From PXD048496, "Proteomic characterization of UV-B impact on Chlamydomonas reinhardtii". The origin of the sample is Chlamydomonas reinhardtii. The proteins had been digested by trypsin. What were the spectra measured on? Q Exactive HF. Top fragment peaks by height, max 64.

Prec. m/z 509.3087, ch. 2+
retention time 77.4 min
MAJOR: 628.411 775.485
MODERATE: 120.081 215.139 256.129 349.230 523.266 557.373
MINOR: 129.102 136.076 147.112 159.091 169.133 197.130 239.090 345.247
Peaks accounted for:
immonium F 120.081
a2 215.139
y5 557.373
y6 628.411
y7 775.485
Candidate peptides:
#1 ELFAVLLGR, 90%
Modifications: none | Chemical formula: C48H80N12O12 | Precursor error: +1.0 ppm | Matched intensity: 73% | Bond coverage: 3 of 8 | From protein: BP28 C-terminal domain-containing protein (CHLRE_12g548000v5, A0A2K3D6D3) | Protein's organism: Chlamydomonas reinhardtii | Neutral mass: 1016.603 Da | Residues whose order the peaks leave open: E1-L2, V5-R9